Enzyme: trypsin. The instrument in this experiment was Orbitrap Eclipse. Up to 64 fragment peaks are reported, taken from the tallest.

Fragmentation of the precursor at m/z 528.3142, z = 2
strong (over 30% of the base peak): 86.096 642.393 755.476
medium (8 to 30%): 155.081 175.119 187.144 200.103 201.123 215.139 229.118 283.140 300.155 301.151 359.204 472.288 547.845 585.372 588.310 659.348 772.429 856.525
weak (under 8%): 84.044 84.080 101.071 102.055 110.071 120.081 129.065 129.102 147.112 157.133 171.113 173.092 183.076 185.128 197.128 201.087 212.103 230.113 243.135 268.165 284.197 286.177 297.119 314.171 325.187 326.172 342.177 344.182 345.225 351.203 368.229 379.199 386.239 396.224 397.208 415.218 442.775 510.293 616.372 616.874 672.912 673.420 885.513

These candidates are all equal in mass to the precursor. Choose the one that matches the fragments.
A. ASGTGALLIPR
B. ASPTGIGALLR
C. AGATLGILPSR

C, which is AGATLGILPSR.

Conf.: firm, 99%
Assigned peaks:
175.119 y1
359.204 y3
472.288 y4
585.372 y5
642.393 y6
755.476 y7
856.525 y8
129.065 b2
200.103 b3
301.151 b4
342.177 y3-NH3
283.140 b4-H2O
396.224 b5-H2O
101.071 a2
155.081 internal AT-H2O
171.113 internal LG
173.092 internal AT
187.144 internal TL-CO
197.128 internal TL-H2O
212.103 internal GAT-H2O
215.139 internal TL
230.113 internal GAT
268.165 internal ATL-H2O
284.197 internal LGI
286.177 internal ATL
86.096 L/I immonium